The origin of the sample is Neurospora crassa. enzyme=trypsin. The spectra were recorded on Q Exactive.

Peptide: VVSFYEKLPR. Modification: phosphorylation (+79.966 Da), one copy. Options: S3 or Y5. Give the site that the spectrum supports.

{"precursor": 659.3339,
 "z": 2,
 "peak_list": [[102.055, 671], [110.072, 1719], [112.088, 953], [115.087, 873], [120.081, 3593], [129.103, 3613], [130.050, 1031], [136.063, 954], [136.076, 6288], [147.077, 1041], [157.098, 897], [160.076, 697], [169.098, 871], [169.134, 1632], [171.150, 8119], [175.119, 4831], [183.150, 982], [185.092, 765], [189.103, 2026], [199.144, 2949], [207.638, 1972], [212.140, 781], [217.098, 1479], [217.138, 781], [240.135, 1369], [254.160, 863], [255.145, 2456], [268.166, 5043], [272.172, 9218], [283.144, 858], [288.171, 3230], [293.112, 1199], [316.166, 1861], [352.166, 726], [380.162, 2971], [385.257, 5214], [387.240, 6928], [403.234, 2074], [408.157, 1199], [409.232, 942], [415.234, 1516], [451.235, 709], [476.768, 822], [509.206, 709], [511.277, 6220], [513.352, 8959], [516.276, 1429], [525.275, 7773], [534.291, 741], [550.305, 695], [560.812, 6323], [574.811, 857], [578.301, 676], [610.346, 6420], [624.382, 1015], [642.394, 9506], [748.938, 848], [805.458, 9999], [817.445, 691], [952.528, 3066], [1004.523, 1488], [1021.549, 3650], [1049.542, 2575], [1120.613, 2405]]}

Answer: S3 (VVS[Phospho]FYEKLPR). y6 2+ at 403.234, y6 at 805.458 and y7 at 952.528 can be matched with the modification on S3, but not with it on Y5.

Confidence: 99%
Interpreted peaks: 175.119 y1, 272.172 y2, 385.257 y3, 513.352 y4, 642.394 y5, 805.458 y6, 403.234 y6 2+, 952.528 y7, 476.768 y7 2+, 199.144 b2, 254.160 y2-H2O, 255.145 y2-NH3, 624.382 y5-H2O, 1021.549 y8-H3PO4, 511.277 y8-H3PO4 2+, 1120.613 y9-H3PO4, 560.812 y9-H3PO4 2+, 268.166 b3-H3PO4, 415.234 b4-H3PO4, 578.301 b5-H3PO4, 171.150 a2, 610.346 prec-H3PO4 2+, 293.112 internal YE, 534.291 internal YEKL, 102.055 imm E, 112.088 imm R-NH3, 120.081 imm F, 136.076 imm Y